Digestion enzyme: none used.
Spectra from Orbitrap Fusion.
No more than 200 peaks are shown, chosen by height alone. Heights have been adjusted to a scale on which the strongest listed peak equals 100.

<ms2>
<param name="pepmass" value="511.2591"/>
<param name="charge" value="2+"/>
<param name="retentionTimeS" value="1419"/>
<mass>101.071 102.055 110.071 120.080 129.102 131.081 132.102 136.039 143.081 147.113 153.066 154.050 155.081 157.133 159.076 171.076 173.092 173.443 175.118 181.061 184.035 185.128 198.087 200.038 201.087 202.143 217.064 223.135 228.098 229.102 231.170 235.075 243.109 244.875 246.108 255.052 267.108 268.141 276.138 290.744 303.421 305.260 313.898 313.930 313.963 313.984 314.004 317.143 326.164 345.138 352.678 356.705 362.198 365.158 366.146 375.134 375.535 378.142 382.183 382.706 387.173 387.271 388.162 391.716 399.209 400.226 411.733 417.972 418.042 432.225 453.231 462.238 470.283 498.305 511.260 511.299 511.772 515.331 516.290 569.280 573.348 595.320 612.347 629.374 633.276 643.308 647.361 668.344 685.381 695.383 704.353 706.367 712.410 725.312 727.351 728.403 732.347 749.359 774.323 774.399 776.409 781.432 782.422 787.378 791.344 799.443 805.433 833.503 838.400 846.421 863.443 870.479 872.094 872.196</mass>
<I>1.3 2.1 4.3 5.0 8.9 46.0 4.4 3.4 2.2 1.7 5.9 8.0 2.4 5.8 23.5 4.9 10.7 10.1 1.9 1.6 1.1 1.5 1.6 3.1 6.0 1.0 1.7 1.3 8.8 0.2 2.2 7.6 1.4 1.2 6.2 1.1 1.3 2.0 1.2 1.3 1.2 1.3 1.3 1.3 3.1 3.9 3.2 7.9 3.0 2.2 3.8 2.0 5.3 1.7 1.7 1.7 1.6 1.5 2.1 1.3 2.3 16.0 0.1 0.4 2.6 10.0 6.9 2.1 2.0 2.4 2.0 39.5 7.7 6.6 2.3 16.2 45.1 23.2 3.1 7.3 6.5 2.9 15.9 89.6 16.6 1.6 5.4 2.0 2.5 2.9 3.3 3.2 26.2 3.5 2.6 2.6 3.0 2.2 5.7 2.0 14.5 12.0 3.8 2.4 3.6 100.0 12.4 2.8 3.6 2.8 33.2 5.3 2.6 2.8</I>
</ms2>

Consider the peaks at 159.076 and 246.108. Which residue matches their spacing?
The gap equals 87.032 and corresponds to serine (S), which has a residue mass of 87.032.

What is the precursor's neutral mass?
Taking the proton mass 1.00728 off the m/z and then multiplying by 2 gives 1020.504 Da.

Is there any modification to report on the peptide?
Yes - oxidation on M4.

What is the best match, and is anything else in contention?
SASM(+15.99)NQRVL (0.99)

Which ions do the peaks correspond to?
  101.071 Q immonium
  131.081 a2
  132.102 y1
  159.076 b2
  228.098 b3-H2O
  229.102 b3-H2O isotope
  231.170 y2
  246.108 b3
  375.134 b4-H2O
  387.173 b7-H2O^2+
  387.271 y3
  399.209 internal NQR
  400.226 y7-CH4SO^2+
  432.225 y7^2+
  498.305 y4-NH3
  511.260 parent^2+
  515.331 y4
  612.347 y5-NH3
  629.374 y5
  712.410 y6-CH4SO
  727.351 b7-CH4SO
  774.323 b7-NH3
  776.409 y6
  791.344 b7
  799.443 y7-CH4SO
  846.421 y7-NH3
  863.443 y7
  870.479 y8-CH4SO

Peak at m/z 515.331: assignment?
That peak, m/z 515.331, is y4: the last 4 residues (QRVL), charge 1+.

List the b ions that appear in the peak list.
b2, b3 and b7.